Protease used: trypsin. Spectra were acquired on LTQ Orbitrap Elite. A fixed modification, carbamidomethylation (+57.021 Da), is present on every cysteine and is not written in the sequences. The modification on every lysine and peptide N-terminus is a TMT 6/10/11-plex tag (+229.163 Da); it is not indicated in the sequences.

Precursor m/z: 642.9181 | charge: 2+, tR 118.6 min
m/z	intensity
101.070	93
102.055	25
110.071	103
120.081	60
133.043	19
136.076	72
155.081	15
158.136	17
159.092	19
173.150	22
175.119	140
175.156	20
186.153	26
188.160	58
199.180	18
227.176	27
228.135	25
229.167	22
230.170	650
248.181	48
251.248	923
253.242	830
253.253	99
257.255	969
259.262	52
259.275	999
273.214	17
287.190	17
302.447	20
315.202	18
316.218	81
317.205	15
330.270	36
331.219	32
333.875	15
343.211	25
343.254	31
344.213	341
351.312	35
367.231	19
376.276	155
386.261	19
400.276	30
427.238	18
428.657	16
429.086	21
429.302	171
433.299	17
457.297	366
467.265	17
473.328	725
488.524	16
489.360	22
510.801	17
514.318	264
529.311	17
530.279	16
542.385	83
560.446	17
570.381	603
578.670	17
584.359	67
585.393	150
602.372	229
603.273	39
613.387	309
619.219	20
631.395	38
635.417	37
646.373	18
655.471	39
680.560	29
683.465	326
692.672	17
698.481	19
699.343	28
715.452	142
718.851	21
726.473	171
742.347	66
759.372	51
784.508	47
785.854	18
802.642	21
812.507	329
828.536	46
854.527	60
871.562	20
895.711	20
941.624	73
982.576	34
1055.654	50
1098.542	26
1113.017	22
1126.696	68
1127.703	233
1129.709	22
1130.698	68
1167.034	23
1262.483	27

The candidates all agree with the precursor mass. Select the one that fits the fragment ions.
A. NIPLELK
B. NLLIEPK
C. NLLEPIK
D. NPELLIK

NLLIEPK, labeled B. Tally of matched b and y ions: 6 for A, 11 for B, 8 for C and 4 for D.

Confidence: 99%
Fragment ions: 102.055 = immonium E | 230.170 = whole tag | 316.218 = a1+ | 344.213 = b1+ | 376.276 = y1+ | 429.302 = a2+ | 457.297 = b2+ | 473.328 = y2+ | 542.385 = a3+ | 570.381 = b3+ | 584.359 = y3-H2O+ | 602.372 = y3+ | 655.471 = a4+ | 683.465 = b4+ | 715.452 = y4+ | 784.508 = a5+ | 812.507 = b5+ | 828.536 = y5+ | 941.624 = y6+